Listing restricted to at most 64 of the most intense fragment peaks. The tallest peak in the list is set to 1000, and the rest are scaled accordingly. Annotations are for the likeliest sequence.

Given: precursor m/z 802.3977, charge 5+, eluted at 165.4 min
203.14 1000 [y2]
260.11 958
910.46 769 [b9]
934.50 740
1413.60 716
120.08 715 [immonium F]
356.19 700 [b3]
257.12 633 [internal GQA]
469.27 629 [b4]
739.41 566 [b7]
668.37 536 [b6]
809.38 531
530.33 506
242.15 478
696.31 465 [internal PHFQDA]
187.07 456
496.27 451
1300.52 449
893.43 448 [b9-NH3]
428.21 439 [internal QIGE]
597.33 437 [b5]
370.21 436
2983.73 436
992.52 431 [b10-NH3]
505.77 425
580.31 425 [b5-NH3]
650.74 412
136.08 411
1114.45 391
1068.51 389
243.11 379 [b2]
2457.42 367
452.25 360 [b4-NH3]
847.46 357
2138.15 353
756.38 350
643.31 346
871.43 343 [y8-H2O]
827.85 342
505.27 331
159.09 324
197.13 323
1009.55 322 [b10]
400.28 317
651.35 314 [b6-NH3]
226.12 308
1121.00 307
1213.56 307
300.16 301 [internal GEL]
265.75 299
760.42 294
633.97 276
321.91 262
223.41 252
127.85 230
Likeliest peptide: QNLLQAAGNVGQASGELLQQIGESDTDPHFQDALMQLA
Confidence in the match: possible, 55%
Alternative assignments: -
Observed mass: 4006.952 Da

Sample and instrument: Sample from Homo sapiens. Sample details: material: L-PRF conditioned medium; extract: conditioned medium, 3 kDa ultrafiltration. The peptides come from proteins digested with trypsin. Fragmentation by HCD; spectra measured on LTQ Orbitrap Elite.